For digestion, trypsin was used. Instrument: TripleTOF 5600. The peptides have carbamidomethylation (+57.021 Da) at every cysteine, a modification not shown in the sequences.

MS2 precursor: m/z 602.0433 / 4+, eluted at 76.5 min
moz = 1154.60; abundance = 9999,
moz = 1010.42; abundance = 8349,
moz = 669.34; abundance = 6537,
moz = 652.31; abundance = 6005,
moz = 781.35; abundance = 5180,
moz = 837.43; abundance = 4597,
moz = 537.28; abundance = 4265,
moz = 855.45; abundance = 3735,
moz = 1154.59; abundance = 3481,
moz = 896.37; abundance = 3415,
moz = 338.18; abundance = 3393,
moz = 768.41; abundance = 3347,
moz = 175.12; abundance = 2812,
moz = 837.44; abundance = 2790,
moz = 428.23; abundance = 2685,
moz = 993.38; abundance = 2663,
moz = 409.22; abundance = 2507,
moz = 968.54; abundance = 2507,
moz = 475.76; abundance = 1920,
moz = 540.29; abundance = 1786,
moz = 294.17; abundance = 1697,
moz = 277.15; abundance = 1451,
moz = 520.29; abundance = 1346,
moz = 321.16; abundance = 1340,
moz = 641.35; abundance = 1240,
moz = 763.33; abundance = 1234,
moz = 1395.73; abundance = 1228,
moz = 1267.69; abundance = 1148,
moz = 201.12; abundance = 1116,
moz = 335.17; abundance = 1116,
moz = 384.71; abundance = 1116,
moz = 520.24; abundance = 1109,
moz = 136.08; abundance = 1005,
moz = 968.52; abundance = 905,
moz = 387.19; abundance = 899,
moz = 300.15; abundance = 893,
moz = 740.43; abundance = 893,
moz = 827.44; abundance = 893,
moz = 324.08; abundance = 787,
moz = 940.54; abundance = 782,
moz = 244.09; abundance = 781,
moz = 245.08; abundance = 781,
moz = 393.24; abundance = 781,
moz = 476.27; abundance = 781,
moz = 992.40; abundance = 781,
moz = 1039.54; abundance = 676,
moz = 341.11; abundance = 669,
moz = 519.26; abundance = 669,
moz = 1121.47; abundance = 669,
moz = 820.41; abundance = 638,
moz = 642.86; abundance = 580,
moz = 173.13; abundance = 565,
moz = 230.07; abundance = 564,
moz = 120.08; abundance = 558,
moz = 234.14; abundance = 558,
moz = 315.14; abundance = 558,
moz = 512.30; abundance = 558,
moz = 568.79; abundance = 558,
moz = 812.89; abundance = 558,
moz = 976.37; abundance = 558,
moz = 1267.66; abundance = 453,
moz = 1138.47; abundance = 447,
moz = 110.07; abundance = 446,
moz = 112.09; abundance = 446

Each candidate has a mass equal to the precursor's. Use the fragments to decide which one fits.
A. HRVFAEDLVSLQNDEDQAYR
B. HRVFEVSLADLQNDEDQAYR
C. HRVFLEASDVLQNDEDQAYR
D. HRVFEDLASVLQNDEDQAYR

HRVFEVSLADLQNDEDQAYR (B). b and y ions matched: 16 for A, 24 for B, 16 for C and 18 for D.

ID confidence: confident, 99%
Assigned peaks: 175.12 is y1, 338.18 is y2, 409.22 is y3, 537.28 is y4, 652.31 is y5, 781.35 is y6, 896.37 is y7, 1010.42 is y8, 1138.47 is y9, 294.17 is b2, 393.24 is b3, 540.29 is b4, 669.34 is b5, 335.17 is b5^2+, 768.41 is b6, 384.71 is b6^2+, 855.45 is b7, 428.23 is b7^2+, 968.54 is b8, 520.29 is b9^2+, 1154.60 is b10, 1267.69 is b11, 1395.73 is b12, 812.89 is b14^2+, 321.16 is y2-17, 763.33 is y6-18, 992.40 is y8-18, 993.38 is y8-17, 277.15 is b2-17, 837.43 is b7-18, 475.76 is b8-18^2+, 568.79 is b10-18^2+, 641.35 is a5, 940.54 is a8, 201.12 is internal SL, 244.09 is internal DQ, 300.15 is internal LAD, 387.19 is internal SLAD, 120.08 is immonium F, 136.08 is immonium Y